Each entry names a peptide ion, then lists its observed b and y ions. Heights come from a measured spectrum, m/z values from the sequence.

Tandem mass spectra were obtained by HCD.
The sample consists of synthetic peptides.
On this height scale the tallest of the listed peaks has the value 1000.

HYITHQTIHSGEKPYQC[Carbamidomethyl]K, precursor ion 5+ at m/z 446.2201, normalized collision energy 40
- (147.113 440) [y1]
- (301.130 1000) [b2]
- (307.143 749) [y2]
- (318.157 102) [y7³⁺]
- (326.664 82) [b5²⁺]
- (348.163 204) [y5²⁺]
- (377.861 94) [b9³⁺]
- (390.693 478) [b6²⁺]
- (411.861 86) [y10³⁺]
- (412.210 154) [y6²⁺]
- (414.214 375) [b3]
- (435.202 173) [y3]
- (441.217 345) [b7²⁺]
- (468.893 135) [b12³⁺]
- (497.759 106) [b8²⁺]
- (515.261 256) [b4]
- (548.758 200) [y9²⁺]
- (598.265 307) [y4]
- (617.288 87) [y10²⁺]
- (652.320 268) [b5]
- (695.318 774) [y5]
- (702.836 117) [b12²⁺]
- (823.413 92) [y6]
- (1096.509 83) [y9]

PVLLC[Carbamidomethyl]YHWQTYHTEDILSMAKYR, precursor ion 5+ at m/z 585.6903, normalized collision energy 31
- (175.119 201) [y1]
- (197.128 945) [b2]
- (269.161 208) [y4²⁺]
- (310.213 346) [b3]
- (334.681 239) [y5²⁺]
- (338.182 268) [y2]
- (378.197 305) [y6²⁺]
- (434.739 165) [y7²⁺]
- (442.228 127) [b7²⁺]
- (466.277 548) [y3]
- (491.281 104) [y8²⁺]
- (533.591 143) [b12³⁺]
- (537.314 1000) [y4]
- (567.273 168) [b13³⁺]
- (613.316 254) [y10²⁺]
- (648.630 700) [b15³⁺]
- (649.821 110) [b10²⁺]
- (663.840 628) [y11²⁺]
- (668.355 547) [y5]
- (681.332 167) [y16³⁺]
- (686.324 249) [b16³⁺]
- (727.018 186) [y17³⁺]
- (732.369 257) [y12²⁺]
- (755.387 934) [y6]
- (834.716 313) [y19³⁺]
- (868.471 336) [y7]
- (872.411 362) [y20³⁺]
- (972.441 251) [b15²⁺]

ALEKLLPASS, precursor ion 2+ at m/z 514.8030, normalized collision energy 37
- (106.050 580) [y1]
- (185.128 447) [b2]
- (193.082 1000) [y2]
- (264.119 53) [y3]
- (314.171 169) [b3]
- (361.172 529) [y4]
- (442.266 211) [b4]
- (474.256 70) [y5]
- (555.350 647) [b5]
- (668.434 755) [b6]
- (715.435 43) [y7]
- (765.487 35) [b7]
- (836.524 168) [b8]
- (844.477 44) [y8]

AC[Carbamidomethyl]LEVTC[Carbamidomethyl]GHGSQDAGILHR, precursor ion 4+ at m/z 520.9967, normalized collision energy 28
- (156.593 14) [y2²⁺]
- (175.119 97) [y1]
- (213.135 90) [y3²⁺]
- (232.075 838) [b2]
- (269.677 59) [y4²⁺]
- (298.187 71) [y5²⁺]
- (312.178 197) [y2]
- (333.706 202) [y6²⁺]
- (345.159 165) [b3]
- (391.219 57) [y7²⁺]
- (425.262 546) [y3]
- (474.202 65) [b4]
- (503.572 159) [y14³⁺]
- (527.275 75) [y10²⁺]
- (536.595 304) [y15³⁺]
- (538.346 90) [y4]
- (579.609 128) [y16³⁺]
- (595.367 500) [y5]
- (595.805 58) [y11²⁺]
- (617.304 342) [y17³⁺]
- (624.316 132) [y12²⁺]
- (666.405 188) [y6]
- (704.331 361) [y13²⁺]
- (708.288 74) [b13²⁺]
- (754.855 846) [y14²⁺]
- (781.432 94) [y7]
- (804.389 1000) [y15²⁺]
- (868.910 359) [y16²⁺]
- (996.522 20) [y9]
- (1053.544 73) [y10]

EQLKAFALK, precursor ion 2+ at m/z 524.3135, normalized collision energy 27
- (147.113 992) [y1]
- (258.108 600) [b2]
- (260.197 312) [y2]
- (331.234 176) [y3]
- (339.221 32) [y6²⁺]
- (371.193 99) [b3]
- (394.719 20) [b7²⁺]
- (395.763 156) [y7²⁺]
- (459.792 230) [y8²⁺]
- (478.302 201) [y4]
- (499.287 14) [b4]
- (549.340 691) [y5]
- (570.325 62) [b5]
- (677.434 657) [y6]
- (717.393 62) [b6]
- (788.430 214) [b7]
- (790.519 1000) [y7]
- (901.514 333) [b8]

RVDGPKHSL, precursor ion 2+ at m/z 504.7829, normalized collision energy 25
- (110.071 136) [imm. H]
- (219.134 163) [y2]
- (356.193 604) [y3]
- (371.204 442) [b3]
- (395.720 930) [b7²⁺]
- (439.236 1000) [b8²⁺]
- (638.362 260) [y6]
- (653.373 926) [b6]
- (790.432 173) [b7]

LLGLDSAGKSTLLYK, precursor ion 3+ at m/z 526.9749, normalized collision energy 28
- (147.113 27) [y1]
- (227.175 109) [b2]
- (284.197 14) [b3]
- (310.176 37) [y2]
- (423.260 7) [y3]
- (455.274 4) [y8²⁺]
- (490.792 5) [y9²⁺]
- (522.290 4) [b11²⁺]
- (534.308 32) [y10²⁺]
- (536.344 3) [y4]
- (591.822 56) [y11²⁺]
- (599.340 5) [b6]
- (648.364 31) [y12²⁺]
- (676.875 1000) [y13²⁺]
- (724.424 22) [y6]
- (733.417 240) [y14²⁺]
- (852.519 4) [y7]
- (909.540 25) [y8]
- (980.578 8) [y9]
- (1043.573 15) [b11]
- (1067.609 9) [y10]
- (1156.657 4) [b12]
- (1182.636 6) [y11]

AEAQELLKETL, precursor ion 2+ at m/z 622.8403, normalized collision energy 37
- (132.102 208) [y1]
- (201.087 1000) [b2]
- (233.150 195) [y2]
- (272.124 188) [b3]
- (358.731 3) [y6²⁺]
- (362.192 29) [y3]
- (400.183 54) [b4]
- (490.287 457) [y4]
- (529.225 89) [b5]
- (603.371 172) [y5]
- (642.309 69) [b6]
- (716.455 66) [y6]
- (755.393 28) [b7]
- (845.498 70) [y7]
- (973.556 13) [y8]
- (1012.531 45) [b9]
- (1044.594 23) [y9]
- (1113.579 7) [b10]

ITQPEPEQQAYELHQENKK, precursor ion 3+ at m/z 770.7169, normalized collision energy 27
- (147.113 17) [y1]
- (215.139 45) [b2]
- (275.208 10) [y2]
- (343.198 25) [b3]
- (389.251 21) [y3]
- (392.209 8) [y6²⁺]
- (448.751 11) [y7²⁺]
- (513.272 7) [y8²⁺]
- (518.293 19) [y4]
- (569.293 10) [b5]
- (594.804 21) [y9²⁺]
- (630.323 20) [y10²⁺]
- (646.352 33) [y5]
- (694.352 23) [y11²⁺]
- (758.381 42) [y12²⁺]
- (783.411 53) [y6]
- (822.902 15) [y13²⁺]
- (871.429 561) [y14²⁺]
- (896.495 33) [y7]
- (923.447 5) [b8]
- (935.950 41) [y15²⁺]
- (984.477 1000) [y16²⁺]
- (1025.537 28) [y8]
- (1048.506 19) [y17²⁺]
- (1099.030 15) [y18²⁺]
- (1188.601 27) [y9]
- (1259.638 32) [y10]
- (1387.696 11) [y11]
- (1515.755 10) [y12]
- (1741.850 9) [y14]